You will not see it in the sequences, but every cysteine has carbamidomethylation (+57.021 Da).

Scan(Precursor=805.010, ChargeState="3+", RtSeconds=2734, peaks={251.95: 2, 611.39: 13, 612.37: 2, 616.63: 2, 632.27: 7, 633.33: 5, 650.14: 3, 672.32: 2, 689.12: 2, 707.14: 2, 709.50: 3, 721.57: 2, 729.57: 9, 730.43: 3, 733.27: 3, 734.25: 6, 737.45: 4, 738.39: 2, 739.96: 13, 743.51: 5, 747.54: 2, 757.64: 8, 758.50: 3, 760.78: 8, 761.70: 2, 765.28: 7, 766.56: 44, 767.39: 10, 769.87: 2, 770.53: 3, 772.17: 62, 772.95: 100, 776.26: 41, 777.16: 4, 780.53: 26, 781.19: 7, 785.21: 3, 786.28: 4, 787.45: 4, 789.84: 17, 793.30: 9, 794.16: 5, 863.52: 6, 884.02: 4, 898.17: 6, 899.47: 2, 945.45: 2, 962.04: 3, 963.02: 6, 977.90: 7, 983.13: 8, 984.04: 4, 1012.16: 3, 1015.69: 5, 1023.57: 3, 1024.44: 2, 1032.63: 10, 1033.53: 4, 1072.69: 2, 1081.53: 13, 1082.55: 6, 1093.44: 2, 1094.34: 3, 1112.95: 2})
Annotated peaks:
863.52: y18++
1081.53: y22++
977.90: b20++
765.28: b15-H3PO4++
729.57: y8+ or y16++
1032.63: y22-H3PO4++ or y21++
Top hit: NHPGS(+79.97)DTS(+79.97)PEAEASSGGGGVALKK
Match confidence: doubtful
Could also be: NHPGSDTS(+79.97)PEAEAS(+79.97)SGGGGVALKK [doubtful]; NHPGS(+79.97)DTSPEAEAS(+79.97)SGGGGVALKK [doubtful]; NHPGSDTS(+79.97)PEAEASS(+79.97)GGGGVALKK [doubtful]
Precursor neutral mass: 2412.008 Da

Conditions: This one is from Mus musculus. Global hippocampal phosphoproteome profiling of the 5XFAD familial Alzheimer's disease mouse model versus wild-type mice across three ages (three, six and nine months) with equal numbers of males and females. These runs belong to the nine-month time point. Experimental condition: material: hippocampus; time: 9 months of age; extract: TiO2-enriched phosphopeptides. Digestion protease: trypsin. Data were collected with CID fragmentation on LTQ Orbitrap Elite. Fragment m/z values are accurate only to about 0.5.